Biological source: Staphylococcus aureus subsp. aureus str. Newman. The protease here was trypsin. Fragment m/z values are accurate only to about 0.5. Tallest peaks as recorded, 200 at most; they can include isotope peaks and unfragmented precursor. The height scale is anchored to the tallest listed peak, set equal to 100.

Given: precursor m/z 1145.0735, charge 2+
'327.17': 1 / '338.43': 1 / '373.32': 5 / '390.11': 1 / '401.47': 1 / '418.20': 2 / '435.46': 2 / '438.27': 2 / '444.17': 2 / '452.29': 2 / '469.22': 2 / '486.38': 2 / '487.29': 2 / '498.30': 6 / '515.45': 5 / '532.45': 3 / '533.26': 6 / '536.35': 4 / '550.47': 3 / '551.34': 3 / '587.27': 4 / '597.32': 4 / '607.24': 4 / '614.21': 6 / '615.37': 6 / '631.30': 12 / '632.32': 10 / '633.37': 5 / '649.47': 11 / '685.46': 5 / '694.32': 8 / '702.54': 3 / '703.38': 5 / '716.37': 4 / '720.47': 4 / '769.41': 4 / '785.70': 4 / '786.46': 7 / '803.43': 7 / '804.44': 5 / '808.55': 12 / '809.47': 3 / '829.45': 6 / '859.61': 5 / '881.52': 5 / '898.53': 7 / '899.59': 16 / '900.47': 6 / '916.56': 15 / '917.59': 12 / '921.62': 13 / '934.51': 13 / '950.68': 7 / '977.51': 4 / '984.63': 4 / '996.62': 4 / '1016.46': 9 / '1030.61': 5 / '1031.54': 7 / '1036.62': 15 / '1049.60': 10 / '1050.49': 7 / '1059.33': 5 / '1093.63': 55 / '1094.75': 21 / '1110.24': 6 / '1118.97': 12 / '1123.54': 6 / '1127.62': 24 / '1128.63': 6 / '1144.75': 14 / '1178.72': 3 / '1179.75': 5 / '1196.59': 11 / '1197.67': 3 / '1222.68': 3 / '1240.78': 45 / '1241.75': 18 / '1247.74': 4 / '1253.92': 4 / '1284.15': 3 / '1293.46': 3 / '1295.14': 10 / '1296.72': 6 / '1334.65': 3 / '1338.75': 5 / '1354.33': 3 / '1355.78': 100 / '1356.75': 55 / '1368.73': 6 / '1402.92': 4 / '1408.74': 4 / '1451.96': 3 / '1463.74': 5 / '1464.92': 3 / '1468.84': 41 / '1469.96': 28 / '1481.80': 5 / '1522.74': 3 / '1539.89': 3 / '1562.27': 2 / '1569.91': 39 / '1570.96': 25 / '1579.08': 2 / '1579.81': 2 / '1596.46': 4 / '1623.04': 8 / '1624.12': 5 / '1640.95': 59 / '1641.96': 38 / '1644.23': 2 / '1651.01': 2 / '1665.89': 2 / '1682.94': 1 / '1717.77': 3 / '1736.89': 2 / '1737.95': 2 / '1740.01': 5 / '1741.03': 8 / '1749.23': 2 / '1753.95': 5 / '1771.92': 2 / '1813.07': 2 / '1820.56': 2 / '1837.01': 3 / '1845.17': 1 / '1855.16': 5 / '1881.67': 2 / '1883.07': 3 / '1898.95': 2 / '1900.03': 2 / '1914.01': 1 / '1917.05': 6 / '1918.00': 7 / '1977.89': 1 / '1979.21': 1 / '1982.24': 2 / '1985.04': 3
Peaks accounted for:
y3+ 373.32
y4+ 536.35
y6+ 694.32
y7+ 808.55
y8+ 921.62
y9+ 1036.62
y10+ 1093.63
y11+ 1240.78
y12+ 1355.78
y13+ 1468.84
y14+ 1569.91
y15+ 1640.95
y16+ 1740.01
y18++ 984.63
b6+ 649.47
b7+ 720.47
b9+ 934.51
b10+ 1049.60
b11+ 1196.59
b13+ 1368.73
b14+ 1481.80
b16+ 1682.94
b17+ 1753.95
b18+ 1917.05
y11-H2O+ 1222.68
y12-NH3+ 1338.75
y17-NH3+ 1837.01
b4-H2O+ 418.20
b5-NH3+ 533.26
b6-H2O+ 631.30
b7-H2O+ 702.54
b7-NH3+ 703.38
b8-H2O+ 803.43
b9-H2O+ 916.56
b10-H2O+ 1031.54
b11-H2O+ 1178.72
b14-H2O+ 1463.74
b17-NH3+ 1736.89
b18-H2O+ 1898.95
y7+ isotope 809.47
b10+ isotope 1050.49
y10+ isotope 1094.75
b11+ isotope 1197.67
y11+ isotope 1241.75
y12+ isotope 1356.75
b14-H2O+ isotope 1464.92
y13+ isotope 1469.96
y14+ isotope 1570.96
y15+ isotope 1641.96
b17-NH3+ isotope 1737.95
b18+ isotope 1918.00
Leading candidate: SFSNNVATLDFGDINSAYIIK, 99%
Precursor error: -0.0 ppm
Bonds covered: 15 of 20
Protein: Serine-aspartate repeat-containing protein E (sdrE, O86489)
Residues whose order the peaks leave open: S1-S3, I19-K21